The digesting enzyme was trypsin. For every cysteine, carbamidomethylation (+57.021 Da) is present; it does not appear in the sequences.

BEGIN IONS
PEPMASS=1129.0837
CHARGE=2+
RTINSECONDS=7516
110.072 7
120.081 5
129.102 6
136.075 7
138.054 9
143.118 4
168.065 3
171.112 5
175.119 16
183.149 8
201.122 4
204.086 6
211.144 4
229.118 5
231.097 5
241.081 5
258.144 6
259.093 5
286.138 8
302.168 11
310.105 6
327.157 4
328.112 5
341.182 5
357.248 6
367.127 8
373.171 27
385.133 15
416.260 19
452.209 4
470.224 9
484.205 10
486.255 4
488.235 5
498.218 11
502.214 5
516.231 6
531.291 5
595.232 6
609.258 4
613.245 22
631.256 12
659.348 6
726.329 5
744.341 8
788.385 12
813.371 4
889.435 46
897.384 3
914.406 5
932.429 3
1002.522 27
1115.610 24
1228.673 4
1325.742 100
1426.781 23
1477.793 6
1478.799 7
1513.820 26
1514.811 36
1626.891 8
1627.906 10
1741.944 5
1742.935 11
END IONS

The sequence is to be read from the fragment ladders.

Charge 2+ and m/z 1129.0837 put the neutral mass of the precursor at 2256.153 Da.

From the C-terminus, the y series, with water plus one proton (19.018) as its origin:
y1 175.119: +156.101 = R
y3 416.260: +241.141 = possibly L/I + Q
y4 531.291: +115.031 = D
y5 659.348: +128.057 = Q
y6 788.385: +129.037 = E
y7 889.435: +101.050 = T
y8 1002.522: +113.087 = L/I
y9 1115.610: +113.088 = L/I
y11 1325.742: +210.132 = possibly L/I + P
y12 1426.781: +101.039 = T
y13 1513.820: +87.039 = S
y14 1626.891: +113.071 = L/I
MH+ - last y ion: 630.27 = an open gap

b-ion ladder, read starting at the N-terminus, from a single proton (1.007):
b2 259.093: +258.086 = maybe E + E
b 516.231: +257.138 = possibly E + K, or R + T
b 631.256: +115.025 = D
b 744.341: +113.085 = L/I
b 932.429: +188.088 = possibly S + T

Combined: {258.086}{257.138}DLST{210.132}LLTEQD{241.141}R. These steps give only the mass of each gap. I and L are not distinguished.

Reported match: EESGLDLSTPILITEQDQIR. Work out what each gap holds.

- EE: calculated 258.085, observed 258.086
- SGL: calculated 257.138, observed 257.138
- PI: calculated 210.137, observed 210.132
- QI: calculated 241.143, observed 241.141
Peptide mass: 2256.149 Da (calculated).

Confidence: confident, 99%
Peak assignments: [(143.118, "int(GL-CO)"), (171.112, "int(GL)"), (175.119, "y1"), (183.149, "int(PI-CO)"), (201.122, "int(LS)"), (211.144, "int(PI)"), (229.118, "int(LD)"), (231.097, "a2"), (241.081, "b2-H2O"), (258.144, "int(SGL)"), (259.093, "b2"), (286.138, "int(GLD)"), (302.168, "int(LST)"), (328.112, "b3-H2O"), (373.171, "int(SGLD)"), (385.133, "b4-H2O"), (416.260, "y3"), (488.235, "a5"), (498.218, "b5-H2O"), (516.231, "b5"), (531.291, "y4"), (613.245, "b6-H2O"), (631.256, "b6"), (659.348, "y5"), (726.329, "b7-H2O"), (744.341, "b7"), (788.385, "y6"), (813.371, "b8-H2O"), (889.435, "y7"), (914.406, "b9-H2O"), (932.429, "b9"), (1002.522, "y8"), (1115.610, "y9"), (1228.673, "y10"), (1325.742, "y11"), (1426.781, "y12"), (1513.820, "y13"), (1514.811, "y13 13C"), (1626.891, "y14"), (1627.906, "y14 13C"), (1741.944, "y15")]